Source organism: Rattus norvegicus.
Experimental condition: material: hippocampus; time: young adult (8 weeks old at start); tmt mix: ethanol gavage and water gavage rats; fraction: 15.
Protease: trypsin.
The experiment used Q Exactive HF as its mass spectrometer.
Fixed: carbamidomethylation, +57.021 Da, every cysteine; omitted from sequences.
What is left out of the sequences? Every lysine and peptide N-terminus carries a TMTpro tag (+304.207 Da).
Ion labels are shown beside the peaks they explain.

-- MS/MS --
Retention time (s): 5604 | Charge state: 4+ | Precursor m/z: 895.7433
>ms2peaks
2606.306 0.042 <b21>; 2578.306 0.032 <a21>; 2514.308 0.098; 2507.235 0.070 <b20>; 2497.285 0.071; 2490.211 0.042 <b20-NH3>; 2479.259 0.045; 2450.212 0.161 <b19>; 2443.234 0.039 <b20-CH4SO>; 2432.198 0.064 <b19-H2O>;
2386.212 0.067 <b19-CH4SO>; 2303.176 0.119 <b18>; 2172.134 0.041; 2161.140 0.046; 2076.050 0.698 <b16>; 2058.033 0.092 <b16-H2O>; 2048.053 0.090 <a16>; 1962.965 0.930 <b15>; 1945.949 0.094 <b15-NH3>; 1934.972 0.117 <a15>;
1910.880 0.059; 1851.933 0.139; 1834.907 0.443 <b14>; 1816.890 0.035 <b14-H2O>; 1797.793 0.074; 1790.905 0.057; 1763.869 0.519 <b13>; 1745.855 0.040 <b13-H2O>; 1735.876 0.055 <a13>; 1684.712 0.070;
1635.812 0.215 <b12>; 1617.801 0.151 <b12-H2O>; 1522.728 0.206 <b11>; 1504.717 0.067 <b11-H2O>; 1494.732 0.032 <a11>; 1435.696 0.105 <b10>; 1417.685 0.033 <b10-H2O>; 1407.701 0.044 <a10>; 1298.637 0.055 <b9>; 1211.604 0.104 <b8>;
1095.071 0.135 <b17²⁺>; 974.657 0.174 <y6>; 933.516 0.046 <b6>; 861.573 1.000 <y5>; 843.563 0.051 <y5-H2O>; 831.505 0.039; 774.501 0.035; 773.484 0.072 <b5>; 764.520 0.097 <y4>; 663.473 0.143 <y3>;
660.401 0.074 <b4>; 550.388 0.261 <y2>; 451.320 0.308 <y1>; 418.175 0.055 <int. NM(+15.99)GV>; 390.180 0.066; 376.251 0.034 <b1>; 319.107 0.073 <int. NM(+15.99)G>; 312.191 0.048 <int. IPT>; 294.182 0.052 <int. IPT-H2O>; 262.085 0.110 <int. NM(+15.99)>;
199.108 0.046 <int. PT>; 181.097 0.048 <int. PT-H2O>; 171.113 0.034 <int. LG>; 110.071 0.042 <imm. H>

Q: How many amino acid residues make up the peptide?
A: Residues: 27.

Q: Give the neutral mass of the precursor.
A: Using (m/z − 1.00728) × 4, the mass is 3578.944 Da.

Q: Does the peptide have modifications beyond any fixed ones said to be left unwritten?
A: Yes, namely oxidation on M19.

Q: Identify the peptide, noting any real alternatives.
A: {"ALGNICYDSHSLQAQLINM(+15.99)GVIPTLVK": 0.99}

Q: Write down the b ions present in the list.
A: b1, b4, b5, b6, b8, b9, b10, b11, b12, b13, b14, b15, b16, b17, b18, b19, b20 and b21.